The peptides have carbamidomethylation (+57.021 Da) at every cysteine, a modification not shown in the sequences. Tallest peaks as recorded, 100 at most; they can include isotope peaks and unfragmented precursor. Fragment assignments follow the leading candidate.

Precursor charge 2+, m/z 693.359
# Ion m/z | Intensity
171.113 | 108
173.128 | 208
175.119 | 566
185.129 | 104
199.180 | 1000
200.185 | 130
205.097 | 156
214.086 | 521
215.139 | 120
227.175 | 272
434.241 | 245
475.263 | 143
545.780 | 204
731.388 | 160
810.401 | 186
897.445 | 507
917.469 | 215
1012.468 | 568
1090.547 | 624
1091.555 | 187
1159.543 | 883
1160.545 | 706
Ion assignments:
175.12,y1
475.26,y4
897.45,y8
1012.47,y9
1159.54,y10
227.18,b2
810.40,b7
199.18,a2
434.24,internal FTGK
200.19,a2 M+1
1160.55,y10 M+1
Best candidate: LIFDSSFTGKDR
ID confidence: 99%
Other possibilities: n/a
PTMs: none | Formula: C62H96N16O20 | Theoretical neutral mass: 1384.6987 Da | Share of listed intensity explained: 67% | Bond coverage: 6 of 11 | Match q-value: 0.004 | Measured neutral mass: 1384.703 Da | Order not shown by the fragments: S5-F7, G9-D11

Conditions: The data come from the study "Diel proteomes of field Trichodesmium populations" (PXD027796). The sample: organism: Trichodesmium; material: colonies of mixed morphology; setting: open ocean surface, subtropical Atlantic; extract: SDS protein extract, tryptic digest. The proteins were cleaved with trypsin. Measured on Q Exactive HF.